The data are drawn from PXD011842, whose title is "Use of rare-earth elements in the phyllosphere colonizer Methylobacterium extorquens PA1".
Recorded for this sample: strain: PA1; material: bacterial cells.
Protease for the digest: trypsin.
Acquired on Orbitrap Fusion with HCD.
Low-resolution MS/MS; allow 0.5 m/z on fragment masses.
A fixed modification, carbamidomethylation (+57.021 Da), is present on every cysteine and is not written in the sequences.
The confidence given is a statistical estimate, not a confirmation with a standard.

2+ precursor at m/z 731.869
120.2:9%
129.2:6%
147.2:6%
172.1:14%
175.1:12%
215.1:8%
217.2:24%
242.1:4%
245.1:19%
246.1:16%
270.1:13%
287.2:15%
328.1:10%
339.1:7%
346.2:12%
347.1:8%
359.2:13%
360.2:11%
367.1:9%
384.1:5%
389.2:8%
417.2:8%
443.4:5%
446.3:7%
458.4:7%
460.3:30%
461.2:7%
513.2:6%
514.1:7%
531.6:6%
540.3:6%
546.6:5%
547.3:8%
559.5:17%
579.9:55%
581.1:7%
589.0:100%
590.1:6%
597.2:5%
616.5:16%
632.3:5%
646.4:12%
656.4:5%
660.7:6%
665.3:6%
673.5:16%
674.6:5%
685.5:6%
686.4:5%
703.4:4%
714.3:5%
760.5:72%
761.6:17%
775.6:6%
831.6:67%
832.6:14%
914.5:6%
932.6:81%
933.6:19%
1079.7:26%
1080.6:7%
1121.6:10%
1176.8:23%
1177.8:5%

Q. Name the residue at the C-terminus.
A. Arginine (R)

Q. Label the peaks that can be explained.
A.
y1	175.1
y3	359.2
y4	460.3
y5	559.5
y6	673.5
y7	760.5
y8	831.6
y9	932.6
y10	1079.7
y10(2+)	540.3
y11	1176.8
y11(2+)	589.0
y12(2+)	646.4
b2	172.1
b3	287.2
b4	384.1
b6	632.3
y4-17	443.4
y6-17	656.4
y9-18	914.5
y11-18(2+)	579.9
b3-17	270.1
b4-17	367.1
b5-18	513.2
b5-17	514.1
b7-18	685.5
imm(F)	120.2
y4 iso1	461.2
y6 iso1	674.6
y7 iso1	761.6
y8 iso1	832.6
y9 iso1	933.6
y10 iso1	1080.6
y11 iso1	1177.8

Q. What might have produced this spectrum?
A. GNDPFTASNVTLAR
Confidence in the match: 0.99

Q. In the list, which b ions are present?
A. b2, b3, b4 and b6.